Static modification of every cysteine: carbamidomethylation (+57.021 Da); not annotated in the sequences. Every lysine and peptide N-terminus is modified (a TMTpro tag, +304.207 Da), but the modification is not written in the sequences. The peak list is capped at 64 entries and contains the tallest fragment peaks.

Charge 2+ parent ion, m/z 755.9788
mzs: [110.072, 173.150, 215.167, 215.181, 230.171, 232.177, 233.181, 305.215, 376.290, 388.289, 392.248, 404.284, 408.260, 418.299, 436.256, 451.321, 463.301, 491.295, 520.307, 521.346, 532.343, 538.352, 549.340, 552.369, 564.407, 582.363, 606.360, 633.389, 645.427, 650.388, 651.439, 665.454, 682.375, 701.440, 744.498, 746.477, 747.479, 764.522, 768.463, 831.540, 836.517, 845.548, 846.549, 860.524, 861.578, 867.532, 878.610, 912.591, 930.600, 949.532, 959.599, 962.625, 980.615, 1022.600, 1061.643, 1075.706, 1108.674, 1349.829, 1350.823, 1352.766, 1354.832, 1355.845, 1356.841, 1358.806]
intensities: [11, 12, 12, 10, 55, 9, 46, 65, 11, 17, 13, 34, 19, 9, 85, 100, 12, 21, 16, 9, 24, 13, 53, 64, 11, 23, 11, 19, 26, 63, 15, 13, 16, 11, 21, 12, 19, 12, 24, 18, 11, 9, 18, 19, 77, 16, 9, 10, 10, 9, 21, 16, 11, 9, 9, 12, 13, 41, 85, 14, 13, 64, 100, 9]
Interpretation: MITPLVTK
Match confidence: 0.99
Modified residues: only the fixed ones | Calculated mass: 1509.9450 Da | Matched intensity: 39% | Bonds covered: 7 of 7 | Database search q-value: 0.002 | Termini: one end was not made by the enzyme | Stretches of unproven order: none
Assigned peaks:
* 451.321 = y1+ +K
* 552.369 = y2+ +T
* 651.439 = y3+ +V
* 764.522 = y4+ +L
* 861.578 = y5+ +P
* 962.625 = y6+ +T
* 1075.706 = y7+ +I
* 538.352 = y7++
* 436.256 = b1+ +M
* 549.340 = b2+ +I
* 650.388 = b3+ +T
* 860.524 = b5+ +PL
* 959.599 = b6+ +V
* 408.260 = a1+
* 521.346 = a2+
* 305.215 = intact tag

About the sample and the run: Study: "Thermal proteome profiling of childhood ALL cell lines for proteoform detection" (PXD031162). The sample material stems from Homo sapiens. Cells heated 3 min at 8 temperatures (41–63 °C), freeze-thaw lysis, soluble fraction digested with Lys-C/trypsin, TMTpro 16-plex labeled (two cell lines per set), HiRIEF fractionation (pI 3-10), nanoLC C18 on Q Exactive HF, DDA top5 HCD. Experimental condition: material: cells; health: childhood B cell precursor acute lymphoblastic leukemia; extract: soluble protein after heat treatment; fraction: 57. Protease used: trypsin. Mass spectrometer: Q Exactive HF. Fragmentation method: HCD.